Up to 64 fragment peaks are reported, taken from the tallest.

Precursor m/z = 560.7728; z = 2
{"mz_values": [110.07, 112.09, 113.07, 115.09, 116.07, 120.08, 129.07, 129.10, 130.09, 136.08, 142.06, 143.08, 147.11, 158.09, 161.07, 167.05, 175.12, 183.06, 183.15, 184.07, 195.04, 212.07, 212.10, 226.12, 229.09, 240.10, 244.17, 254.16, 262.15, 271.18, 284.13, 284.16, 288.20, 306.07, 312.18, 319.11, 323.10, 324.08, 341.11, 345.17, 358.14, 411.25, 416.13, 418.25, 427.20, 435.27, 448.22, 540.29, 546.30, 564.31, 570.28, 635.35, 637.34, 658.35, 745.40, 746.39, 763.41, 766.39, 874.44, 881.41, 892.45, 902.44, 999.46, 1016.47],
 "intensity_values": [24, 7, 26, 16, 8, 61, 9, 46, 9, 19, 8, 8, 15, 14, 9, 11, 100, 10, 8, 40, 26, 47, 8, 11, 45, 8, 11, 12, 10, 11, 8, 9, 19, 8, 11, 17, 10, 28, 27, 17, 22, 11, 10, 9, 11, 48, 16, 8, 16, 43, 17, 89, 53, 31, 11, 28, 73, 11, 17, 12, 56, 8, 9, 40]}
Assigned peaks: 175.12 -> y1; 288.20 -> y2; 435.27 -> y3; 564.31 -> y4; 635.35 -> y5; 763.41 -> y6; 892.45 -> y7; 229.09 -> b2; 358.14 -> b3; 158.09 -> y1-17; 271.18 -> y2-17; 418.25 -> y3-17; 546.30 -> y4-18; 745.40 -> y6-18; 746.39 -> y6-17; 874.44 -> y7-18; 212.07 -> b2-17; 341.11 -> b3-17; 112.09 -> R-17 immonium; 120.08 -> F immonium
Interpretation: NNEQAEFIR, 0.99
Modified residues: none; Monoisotopic mass: 1119.5309 Da; Error: +0.1 ppm; Explained intensity: 52%; Cleavages seen: 7 of 8; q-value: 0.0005; Precursor neutral mass: 1119.531 Da

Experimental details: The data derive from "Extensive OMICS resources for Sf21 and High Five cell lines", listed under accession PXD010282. Species listed for the study: Spodoptera frugiperda and Trichoplusia ni. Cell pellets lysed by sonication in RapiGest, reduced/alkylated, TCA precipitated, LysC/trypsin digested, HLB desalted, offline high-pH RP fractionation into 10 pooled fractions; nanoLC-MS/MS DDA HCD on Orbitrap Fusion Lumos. Recorded for this sample: strain: Sf21; material: cells; extract: tryptic peptides, high pH reversed-phase prefractionated; method: MaxQuant Andromeda peak list, HCD FTMS. Enzymatic digestion was performed using trypsin. Peaks come from MaxQuant's processed lists, in which most multiply charged fragments are given as 1+.